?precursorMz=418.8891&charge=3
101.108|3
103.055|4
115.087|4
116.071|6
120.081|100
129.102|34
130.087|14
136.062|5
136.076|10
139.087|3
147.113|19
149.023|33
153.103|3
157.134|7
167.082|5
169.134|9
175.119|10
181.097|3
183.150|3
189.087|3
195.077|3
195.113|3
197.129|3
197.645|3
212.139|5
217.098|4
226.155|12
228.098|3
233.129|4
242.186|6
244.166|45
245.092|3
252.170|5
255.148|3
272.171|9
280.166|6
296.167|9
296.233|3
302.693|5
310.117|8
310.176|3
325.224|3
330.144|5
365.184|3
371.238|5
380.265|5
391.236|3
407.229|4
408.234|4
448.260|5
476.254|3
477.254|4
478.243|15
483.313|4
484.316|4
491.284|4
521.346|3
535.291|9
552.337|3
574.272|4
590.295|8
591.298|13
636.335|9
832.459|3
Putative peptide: IKT(ph)PVTSGFPK
How sure: 99%
Modifications: phosphorylation on T3
Formula: C55H92N13O18P
Error: +2.7 ppm
Organism: Neurospora crassa
Precursor neutral mass: 1253.645 Da
Annotated peaks:
101.108 → K immonium
120.081 → F immonium
129.102 → y1-H2O
130.087 → y1-NH3
147.113 → y1
169.134 → int. PV-CO
189.087 → int. TS
197.129 → int. PV
226.155 → y2-H2O
242.186 → b2
244.166 → y2
310.117 → int. KT(ph)
325.224 → b3-H3PO4
391.236 → y3
448.260 → y4
521.346 → b5-H3PO4
535.291 → y5
636.335 → y6
832.459 → y8

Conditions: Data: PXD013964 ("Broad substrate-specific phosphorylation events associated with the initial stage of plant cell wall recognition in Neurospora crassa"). The biological material was derived from Neurospora crassa. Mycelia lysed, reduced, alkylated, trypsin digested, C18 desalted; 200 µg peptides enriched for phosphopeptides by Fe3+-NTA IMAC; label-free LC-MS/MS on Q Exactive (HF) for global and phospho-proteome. Recorded for this sample: strain: FGSC 2489; genotype: wild type; medium: Vogel's salts, pre-grown on 2% sucrose; treatment: glucomannodextrins; dose: 2 mM; time: 2 minute; extract: IMAC phosphopeptide enrichment. The digestion used trypsin.